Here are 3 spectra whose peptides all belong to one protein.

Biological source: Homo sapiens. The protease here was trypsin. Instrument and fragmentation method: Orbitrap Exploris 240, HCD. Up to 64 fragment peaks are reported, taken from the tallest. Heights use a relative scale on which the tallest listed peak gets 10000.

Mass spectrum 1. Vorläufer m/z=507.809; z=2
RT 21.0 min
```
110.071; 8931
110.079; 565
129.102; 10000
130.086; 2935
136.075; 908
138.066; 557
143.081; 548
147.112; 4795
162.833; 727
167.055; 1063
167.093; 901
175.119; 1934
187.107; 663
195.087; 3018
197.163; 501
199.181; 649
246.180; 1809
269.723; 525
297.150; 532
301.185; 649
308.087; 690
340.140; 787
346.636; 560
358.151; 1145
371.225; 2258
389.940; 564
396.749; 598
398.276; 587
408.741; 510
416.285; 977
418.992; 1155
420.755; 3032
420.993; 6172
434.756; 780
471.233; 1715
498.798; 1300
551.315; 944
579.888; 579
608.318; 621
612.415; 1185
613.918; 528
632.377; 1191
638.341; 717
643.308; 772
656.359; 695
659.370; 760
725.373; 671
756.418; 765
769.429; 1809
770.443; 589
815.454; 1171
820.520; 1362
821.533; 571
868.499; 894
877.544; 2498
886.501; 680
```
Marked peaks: 110.071 = Imm-H, 129.102 = y(1)-H2O, 130.086 = y(1)-NH3, 136.075 = Imm-Y, 147.112 = y(1), 167.093 = a(2), 195.087 = b(2), 246.180 = y(2), 340.140 = b(3)-H2O, 358.151 = b(3), 398.276 = y(4)-H2O, 416.285 = y(4), 434.756 = b(8)++, 471.233 = b(4), 498.798 = prec-H2O++, 638.341 = b(6)-H2O, 656.359 = b(6), 769.429 = b(7), 820.520 = y(7), 868.499 = b(8), 877.544 = y(8)
Interpretation: HGYIKGIVK
Probability: 99%
Could also be: none

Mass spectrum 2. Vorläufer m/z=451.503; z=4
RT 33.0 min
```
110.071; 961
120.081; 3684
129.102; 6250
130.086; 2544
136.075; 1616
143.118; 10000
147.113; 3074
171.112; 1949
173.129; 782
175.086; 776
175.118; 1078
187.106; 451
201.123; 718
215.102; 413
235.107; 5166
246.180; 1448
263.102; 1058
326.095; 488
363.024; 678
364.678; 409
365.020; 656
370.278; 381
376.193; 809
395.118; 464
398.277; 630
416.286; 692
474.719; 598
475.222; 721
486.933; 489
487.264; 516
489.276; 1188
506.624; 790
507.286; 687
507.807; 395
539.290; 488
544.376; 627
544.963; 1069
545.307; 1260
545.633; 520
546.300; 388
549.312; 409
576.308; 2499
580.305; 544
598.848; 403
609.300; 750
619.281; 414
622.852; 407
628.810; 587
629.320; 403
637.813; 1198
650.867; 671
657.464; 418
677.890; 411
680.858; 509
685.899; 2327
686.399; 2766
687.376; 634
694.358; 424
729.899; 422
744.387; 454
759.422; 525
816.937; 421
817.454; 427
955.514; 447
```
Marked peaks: 110.071 = Imm-H, 120.081 = Imm-F, 129.102 = y(1)-H2O, 130.086 = y(1)-NH3, 136.075 = Imm-Y, 143.118 = a(2), 147.113 = y(1), 171.112 = b(2), 187.106 = int(VD-CO), 215.102 = int(VD), 235.107 = int(DF-CO), 246.180 = y(2), 263.102 = int(DF), 398.277 = y(4)-H2O, 416.286 = y(4), 506.624 = y(13)+++, 507.807 = y(9)++, 544.376 = y(5), 544.963 = y(14)+++, 657.464 = y(6), 685.899 = y(12)++, 686.399 = y(12)++ 13C, 694.358 = b(12)++, 816.937 = y(14)++
Interpretation: AVDFAERHGYIKGIVK
Probability: 99%
Could also be: none

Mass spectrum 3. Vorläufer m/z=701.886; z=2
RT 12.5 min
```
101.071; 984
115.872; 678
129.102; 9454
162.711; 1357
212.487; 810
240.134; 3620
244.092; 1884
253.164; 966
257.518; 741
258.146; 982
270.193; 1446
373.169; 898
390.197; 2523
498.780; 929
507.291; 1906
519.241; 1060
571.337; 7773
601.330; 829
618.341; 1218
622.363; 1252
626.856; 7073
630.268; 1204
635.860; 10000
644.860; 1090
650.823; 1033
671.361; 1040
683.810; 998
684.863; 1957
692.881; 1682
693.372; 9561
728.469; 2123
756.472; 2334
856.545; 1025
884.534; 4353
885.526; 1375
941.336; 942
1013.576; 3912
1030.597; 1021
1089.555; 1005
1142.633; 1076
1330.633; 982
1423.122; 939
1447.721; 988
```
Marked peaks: 101.071 = Imm-Q, 240.134 = int(EK-H2O), 244.092 = y(2)-H2O, 253.164 = b(2)-NH3, 258.146 = int(EK), 270.193 = b(2), 373.169 = y(3)-NH3, 390.197 = y(3), 498.780 = b(9)-NH3++, 507.291 = b(9)++, 519.241 = y(4), 571.337 = b(10)++, 626.856 = b(11)-H2O++, 630.268 = y(5)-NH3, 635.860 = b(11)++, 692.881 = prec-H2O++, 693.372 = prec-NH3++, 756.472 = b(7), 884.534 = b(8), 1013.576 = b(9)
Interpretation: LRGTKTVQEKEN
Probability: 99%
Could also be: none

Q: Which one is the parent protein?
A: Large ribosomal subunit protein uL2 (RPL8, P62917).

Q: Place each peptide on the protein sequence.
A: AVDFAERHGYIKGIVK (31-46), HGYIKGIVK (38-46), LRGTKTVQEKEN (246-257).

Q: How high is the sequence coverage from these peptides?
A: covered=28; length=257 residues; coverage=11%